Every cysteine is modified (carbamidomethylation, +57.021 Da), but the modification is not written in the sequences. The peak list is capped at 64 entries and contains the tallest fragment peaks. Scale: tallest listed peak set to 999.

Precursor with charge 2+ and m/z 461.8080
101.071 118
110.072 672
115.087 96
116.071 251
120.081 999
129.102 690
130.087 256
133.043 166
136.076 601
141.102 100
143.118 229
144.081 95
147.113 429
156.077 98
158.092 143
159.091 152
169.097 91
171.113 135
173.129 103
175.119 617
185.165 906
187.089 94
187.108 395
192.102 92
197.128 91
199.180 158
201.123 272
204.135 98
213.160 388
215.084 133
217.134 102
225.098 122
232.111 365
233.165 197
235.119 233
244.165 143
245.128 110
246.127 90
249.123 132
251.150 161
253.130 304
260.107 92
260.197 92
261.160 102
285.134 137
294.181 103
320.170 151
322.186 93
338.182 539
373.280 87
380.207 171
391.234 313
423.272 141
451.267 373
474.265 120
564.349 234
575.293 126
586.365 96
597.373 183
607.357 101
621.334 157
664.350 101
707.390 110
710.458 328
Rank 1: VLLSHLLK
P(correct): 95%
Alternatives: -
Mods: none; Calculated monoisotopic mass: 921.6011 Da; Matched intensity: 35%; Bond coverage: 5 of 7; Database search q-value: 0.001; From protein: NmrA-like domain-containing protein (NCU12152, V5ILR5); Position in protein: 22-29; Taxon: Neurospora crassa; Precursor neutral mass: 921.601 Da; Residues whose order the peaks leave open: V1-L2, S4-H5
Explained peaks: 147.11 y(1)+ | 260.20 y(2)+ | 373.28 y(3)+ | 597.37 y(5)+ | 710.46 y(6)+ | 213.16 b(2)+ | 129.10 y(1)-H2O+ | 130.09 y(1)-NH3+ | 185.17 a(2)+ | 320.17 int LSH-H2O | 338.18 int LSH | 451.27 int LLSH | 110.07 imm. H

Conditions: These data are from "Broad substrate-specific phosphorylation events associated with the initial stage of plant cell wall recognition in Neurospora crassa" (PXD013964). organism=Neurospora crassa. Sample details: strain: FGSC 2489; genotype: wild type; medium: Vogel's salts, pre-grown on 2% sucrose; treatment: glucomannodextrins; dose: 2 mM; time: 2 minute. The protease used was trypsin. MS used: Q Exactive.